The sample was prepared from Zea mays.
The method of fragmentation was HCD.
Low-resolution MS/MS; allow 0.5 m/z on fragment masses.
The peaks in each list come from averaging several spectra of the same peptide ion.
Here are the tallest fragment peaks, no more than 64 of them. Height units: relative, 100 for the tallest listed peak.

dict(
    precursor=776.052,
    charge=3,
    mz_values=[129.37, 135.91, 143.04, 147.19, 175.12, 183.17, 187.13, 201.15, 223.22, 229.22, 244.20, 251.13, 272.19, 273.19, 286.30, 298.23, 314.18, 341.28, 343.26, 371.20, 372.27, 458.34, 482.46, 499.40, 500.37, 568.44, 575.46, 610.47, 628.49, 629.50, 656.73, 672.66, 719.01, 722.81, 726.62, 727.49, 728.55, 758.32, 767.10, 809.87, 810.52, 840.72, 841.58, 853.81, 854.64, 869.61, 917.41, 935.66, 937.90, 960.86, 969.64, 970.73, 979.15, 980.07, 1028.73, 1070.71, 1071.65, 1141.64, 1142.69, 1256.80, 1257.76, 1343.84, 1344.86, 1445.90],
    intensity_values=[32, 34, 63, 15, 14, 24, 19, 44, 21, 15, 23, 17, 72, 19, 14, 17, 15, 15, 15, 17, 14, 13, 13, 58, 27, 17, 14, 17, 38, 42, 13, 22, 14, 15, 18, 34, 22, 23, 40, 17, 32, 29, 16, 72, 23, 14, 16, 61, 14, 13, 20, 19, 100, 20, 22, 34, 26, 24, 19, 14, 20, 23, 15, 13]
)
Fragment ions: b2 143.04, y1 147.19, a3 244.20, b3 272.19, y2-NH3 286.30, a4 343.26, b4 371.20, b5 458.34, y13+++ or y4-NH3 482.46, y4 499.40, y5-H2O 610.47, y5 628.49, y12++ 672.66, y13++ or y20-H2O+++ 722.81, y6 727.49, y15++ 809.87, y7 840.72, y7 isotope 841.58, y16++ 853.81, y8 969.64, y9 1070.71, y9 isotope 1071.65, y10 1141.64, y10 isotope 1142.69, y11 1256.80, y12 1343.84, y12 isotope 1344.86
Best hit: AAEVSYSSSTSDATELVEPVRK (0.99)
Modifications: none
Theoretical neutral mass: 2325.1336 Da
Intensity explained: 45%
Bond coverage: 16 of 21